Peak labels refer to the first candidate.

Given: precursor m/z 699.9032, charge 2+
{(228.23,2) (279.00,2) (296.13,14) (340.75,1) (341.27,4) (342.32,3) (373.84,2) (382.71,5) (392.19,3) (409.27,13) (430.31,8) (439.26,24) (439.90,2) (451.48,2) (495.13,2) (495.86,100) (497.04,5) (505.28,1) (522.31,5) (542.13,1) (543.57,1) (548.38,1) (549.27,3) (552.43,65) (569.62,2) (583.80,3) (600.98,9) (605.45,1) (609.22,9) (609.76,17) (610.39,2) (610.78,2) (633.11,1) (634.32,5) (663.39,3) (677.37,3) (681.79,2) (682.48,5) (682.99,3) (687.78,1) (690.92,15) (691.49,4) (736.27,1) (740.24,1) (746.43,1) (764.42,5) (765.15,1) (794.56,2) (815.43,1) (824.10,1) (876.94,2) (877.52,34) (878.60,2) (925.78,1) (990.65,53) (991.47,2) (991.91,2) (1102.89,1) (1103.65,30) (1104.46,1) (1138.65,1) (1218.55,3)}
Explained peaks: 296.13 y2+ | 409.27 y3+ | 522.31 y4+ | 549.27 b2+ | 663.39 b3+ | 764.42 b4+ | 877.52 b5+ | 990.65 b6+ | 1103.65 b7+ | 392.19 y3-NH3+ | 690.92 parent-H2O++ | 878.60 b5+ 13C | 991.47 b6+ 13C | 1104.46 b7+ 13C
Top candidate: (tmtpro)-MINTLILNY
Probability correct: 99%
Monoisotopic mass: 1397.7913 Da
Error: +0.4 ppm
Matched intensity: 36%
Source protein: Aryl-hydrocarbon-interacting protein-like 1 (Aipl1, Q924K1)
Position in protein: 228-236
Termini: one end was not made by the enzyme

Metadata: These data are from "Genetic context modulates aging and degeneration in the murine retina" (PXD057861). Sample source (organism): Mus musculus. Half retinas extracted in methanol:acetonitrile:water, protein pellets resolubilized, reduced, alkylated, trypsin digested, C18 cleaned, TMTpro 16-plex labelled with pooled carrier; nanoLC 180 min on Orbitrap Eclipse with FAIMS, SPS MS3 real-time search, positive mode. Conditions of this sample: material: retina; mixed conditions: nine mouse strains at 4, 12 and 18 months, both sexes, plus pooled carrier channel. Protein digestion was performed with trypsin. The instrument was Orbitrap Eclipse, and the fragmentation method was CID. Expect fragment mass errors of up to 0.5 m/z.